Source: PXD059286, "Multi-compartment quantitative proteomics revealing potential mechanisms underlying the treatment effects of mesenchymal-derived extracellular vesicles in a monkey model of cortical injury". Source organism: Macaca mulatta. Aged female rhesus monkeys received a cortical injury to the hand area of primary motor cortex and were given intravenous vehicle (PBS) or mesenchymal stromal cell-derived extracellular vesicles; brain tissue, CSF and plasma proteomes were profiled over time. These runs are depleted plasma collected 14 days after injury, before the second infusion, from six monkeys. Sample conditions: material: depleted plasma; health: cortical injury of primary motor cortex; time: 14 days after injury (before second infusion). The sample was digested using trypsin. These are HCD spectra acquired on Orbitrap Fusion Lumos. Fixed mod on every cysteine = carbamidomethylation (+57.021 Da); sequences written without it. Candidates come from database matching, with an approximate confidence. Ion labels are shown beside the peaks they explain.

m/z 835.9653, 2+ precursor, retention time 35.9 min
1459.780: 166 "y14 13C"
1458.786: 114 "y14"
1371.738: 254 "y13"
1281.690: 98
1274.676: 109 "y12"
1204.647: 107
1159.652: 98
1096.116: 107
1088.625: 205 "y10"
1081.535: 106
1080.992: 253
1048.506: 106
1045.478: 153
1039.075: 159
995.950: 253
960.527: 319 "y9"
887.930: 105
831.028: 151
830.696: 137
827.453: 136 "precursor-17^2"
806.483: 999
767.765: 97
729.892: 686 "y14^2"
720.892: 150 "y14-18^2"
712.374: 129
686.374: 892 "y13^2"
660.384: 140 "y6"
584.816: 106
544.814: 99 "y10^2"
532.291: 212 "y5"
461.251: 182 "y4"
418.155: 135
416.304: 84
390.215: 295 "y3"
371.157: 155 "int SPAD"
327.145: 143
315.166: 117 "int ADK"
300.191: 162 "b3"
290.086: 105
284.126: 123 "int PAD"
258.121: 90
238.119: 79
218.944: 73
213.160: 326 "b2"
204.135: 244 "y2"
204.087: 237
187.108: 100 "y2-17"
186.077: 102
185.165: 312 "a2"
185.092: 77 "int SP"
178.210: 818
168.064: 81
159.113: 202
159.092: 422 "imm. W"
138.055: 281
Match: VLSPADKSNVKAAWGK, probability 0.99
Modifications: none
Calculated mass: 1669.9152 Da
Intensity explained: 52%
Backbone bonds with an ion: 10 of 15
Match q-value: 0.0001
Observed mass: 1669.916 Da